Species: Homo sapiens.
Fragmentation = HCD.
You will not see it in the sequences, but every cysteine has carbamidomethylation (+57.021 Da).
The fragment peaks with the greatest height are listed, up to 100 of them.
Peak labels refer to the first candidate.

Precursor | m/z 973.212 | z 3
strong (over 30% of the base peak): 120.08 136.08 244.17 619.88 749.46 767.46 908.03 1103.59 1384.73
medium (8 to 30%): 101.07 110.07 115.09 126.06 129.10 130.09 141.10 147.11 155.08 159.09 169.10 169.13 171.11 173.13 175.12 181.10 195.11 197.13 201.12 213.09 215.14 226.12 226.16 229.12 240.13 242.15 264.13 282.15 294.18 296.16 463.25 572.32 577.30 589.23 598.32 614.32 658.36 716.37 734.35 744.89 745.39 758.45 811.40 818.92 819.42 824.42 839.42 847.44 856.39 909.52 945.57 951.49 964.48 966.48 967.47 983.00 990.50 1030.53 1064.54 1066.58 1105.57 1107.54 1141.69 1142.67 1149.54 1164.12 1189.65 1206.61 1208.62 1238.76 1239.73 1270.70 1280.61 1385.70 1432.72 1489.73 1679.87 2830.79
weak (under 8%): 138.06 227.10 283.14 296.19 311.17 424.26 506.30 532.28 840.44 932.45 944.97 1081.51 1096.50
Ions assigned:
101.07 Imm-Q
120.08 Imm-F
129.10 y1-H2O
130.09 y1-NH3
136.08 Imm-Y
147.11 y1
169.10 b3-NH3^2+
169.13 int PV-CO
195.11 int PP
197.13 int PV
215.14 int TL
226.12 int QP
226.16 y2-H2O
240.13 b2-NH3
244.17 y2
264.13 int PPS-H2O
282.15 int PPS
294.18 int PPV
296.16 int PPT
506.30 int PPPTL
572.32 b5
577.30 int PPSPPT
619.88 y12^2+
749.46 y7
758.45 y15-H2O^2+
767.46 y15^2+
840.44 b16^2+
908.03 y18^2+
945.57 y9
990.50 b9
1103.59 b10
1141.69 y11
1238.76 y12
1384.73 b13
1679.87 b16
Top candidate: KQPAFPASYIPPSPPTPPVPVPPPTLPK - probable, 90%
Formula: C142H217N31O35; Calculated monoisotopic mass: 2916.6153 Da; Explained intensity: 57%; Source protein: Ras-associated and pleckstrin homology domains-containing protein 1 (RAPH1, Q70E73); Protein positions: 815-842; Organism: Homo sapiens; Order not fixed by the main ion series: K1-F5, P6-Y9, P11-S13, P14-T16, P18-V19, P20-V21, P22-L26